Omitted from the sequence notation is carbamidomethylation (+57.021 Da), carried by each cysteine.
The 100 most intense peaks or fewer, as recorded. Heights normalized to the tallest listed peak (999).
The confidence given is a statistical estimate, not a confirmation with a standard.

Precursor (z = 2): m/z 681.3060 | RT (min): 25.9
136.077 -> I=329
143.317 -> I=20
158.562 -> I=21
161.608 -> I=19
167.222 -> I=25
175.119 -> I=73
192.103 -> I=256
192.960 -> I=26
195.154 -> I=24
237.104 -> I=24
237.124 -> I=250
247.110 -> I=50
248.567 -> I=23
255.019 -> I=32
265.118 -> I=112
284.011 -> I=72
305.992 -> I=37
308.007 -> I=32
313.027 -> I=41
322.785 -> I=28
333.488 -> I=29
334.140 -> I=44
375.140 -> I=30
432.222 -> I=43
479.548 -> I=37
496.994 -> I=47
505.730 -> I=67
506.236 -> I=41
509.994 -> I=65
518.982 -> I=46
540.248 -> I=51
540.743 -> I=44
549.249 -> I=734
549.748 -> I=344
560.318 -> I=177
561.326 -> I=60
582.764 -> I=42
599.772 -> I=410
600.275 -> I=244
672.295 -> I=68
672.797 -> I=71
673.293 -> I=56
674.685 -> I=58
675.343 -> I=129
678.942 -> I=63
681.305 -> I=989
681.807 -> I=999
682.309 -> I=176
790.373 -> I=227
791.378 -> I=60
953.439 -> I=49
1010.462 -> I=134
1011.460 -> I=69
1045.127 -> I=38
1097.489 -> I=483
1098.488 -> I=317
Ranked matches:
#1 YTSGYDDKQER - 0.99
Mods: none
Calculated monoisotopic mass: 1360.5895 Da
Mass error: +5.8 ppm
Intensity explained: 85%
Measured neutral mass: 1360.597 Da
Residues whose order the peaks leave open: Q9-E10
Assignments:
136.08: imm(Y)
175.12: y1
237.12: a2
247.11: b2-H2O
265.12: b2
334.14: b3-H2O
432.22: y3
505.73: y8++
506.24: y8++ 13C
540.25: y9-H2O++
549.25: y9++
549.75: y9++ 13C
560.32: y4
561.33: y4 13C
599.77: y10++
600.28: y10++ 13C
672.30: prec-H2O++
672.80: prec-NH3++
673.29: prec-NH3++ 13C
675.34: y5
681.31: prec++
681.81: prec++ 13C
682.31: prec++ 13C2
790.37: y6
791.38: y6 13C
953.44: y7
1010.46: y8
1011.46: y8 13C
1097.49: y9
1098.49: y9 13C

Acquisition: Organism of origin: Homo sapiens. Tandem mass spectra were obtained by HCD.